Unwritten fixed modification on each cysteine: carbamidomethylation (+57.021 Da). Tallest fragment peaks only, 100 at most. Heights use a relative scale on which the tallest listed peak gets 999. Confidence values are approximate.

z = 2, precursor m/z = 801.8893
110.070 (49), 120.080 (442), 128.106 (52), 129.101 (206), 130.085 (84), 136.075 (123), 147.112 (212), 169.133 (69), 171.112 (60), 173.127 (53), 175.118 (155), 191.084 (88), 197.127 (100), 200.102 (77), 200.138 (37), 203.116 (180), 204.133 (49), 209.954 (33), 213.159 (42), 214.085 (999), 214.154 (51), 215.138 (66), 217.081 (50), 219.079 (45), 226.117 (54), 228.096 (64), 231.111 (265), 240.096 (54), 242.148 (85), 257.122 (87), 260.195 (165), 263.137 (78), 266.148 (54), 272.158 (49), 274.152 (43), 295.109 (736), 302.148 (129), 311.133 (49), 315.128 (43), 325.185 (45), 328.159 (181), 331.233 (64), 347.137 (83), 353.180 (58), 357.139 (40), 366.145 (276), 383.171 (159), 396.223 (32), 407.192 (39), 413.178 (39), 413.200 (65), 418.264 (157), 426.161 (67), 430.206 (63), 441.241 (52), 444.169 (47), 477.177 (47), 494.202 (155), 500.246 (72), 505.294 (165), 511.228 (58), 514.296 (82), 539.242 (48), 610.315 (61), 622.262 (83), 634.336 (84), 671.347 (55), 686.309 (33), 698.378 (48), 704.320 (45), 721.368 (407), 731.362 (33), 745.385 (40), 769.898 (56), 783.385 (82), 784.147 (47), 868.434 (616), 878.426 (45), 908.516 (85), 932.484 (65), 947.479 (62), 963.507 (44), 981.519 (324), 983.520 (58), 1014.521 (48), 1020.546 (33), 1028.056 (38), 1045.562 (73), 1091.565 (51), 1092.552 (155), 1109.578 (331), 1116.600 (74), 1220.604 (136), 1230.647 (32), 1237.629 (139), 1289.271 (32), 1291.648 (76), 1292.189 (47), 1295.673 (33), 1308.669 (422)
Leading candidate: FM(+15.99)AQQIFSESSALK (prob. 0.99)
Modifications: oxidation on M2 | Elemental formula: C71H111N17O23S | Theoretical neutral mass: 1601.7759 Da | Share of listed intensity explained: 61% | Bond coverage: 12 of 13 | Protein match: Acrosomal protein KIAA1210 (KIAA1210, Q9ULL0) | Residues: 1199-1212 | Measured neutral mass: 1601.764 Da
Assigned peaks: y1+ 147.112, y2+ 260.195, y3+ 331.233, y4+ 418.264, y5+ 505.294, y6+ 634.336, y7+ 721.368, y8+ 868.434, y9+ 981.519, y10+ 1109.578, y11+ 1237.629, y12+ 1308.669, b2+ 295.109, b3+ 366.145, b4+ 494.202, b5+ 622.262, y1-H2O+ 129.101, y1-NH3+ 130.085, y9-H2O+ 963.507, y10-H2O+ 1091.565, y10-NH3+ 1092.552, y11-NH3+ 1220.604, y11-H2O++ 610.315, y12-NH3+ 1291.648, b2-CH4SO+ 231.111, b3-CH4SO+ 302.148, b4-CH4SO+ 430.206, b4-NH3+ 477.177, b6-CH4SO+ 671.347, int M(+15.99)A-CO 191.084, int AQ 200.102, int QI-CO 214.154, int SE 217.081, int M(+15.99)A 219.079, int QI 242.148, int QQ 257.122, int SAL 272.158, int AQQ 328.159, int M(+15.99)AQ 347.137, int AQQI 441.241, imm F 120.080

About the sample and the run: Sample organism: Homo sapiens. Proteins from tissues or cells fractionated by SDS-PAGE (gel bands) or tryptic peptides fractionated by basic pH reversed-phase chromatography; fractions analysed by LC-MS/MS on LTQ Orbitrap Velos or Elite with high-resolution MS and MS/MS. Sample details: clinical group: histologically normal; time: adult; material: ovary; extract: SDS-PAGE gel protein fractionation; method: gel fractionation, LTQ Orbitrap Elite; fraction: 05. Proteins were digested with trypsin. The technique used to fragment the peptides was HCD.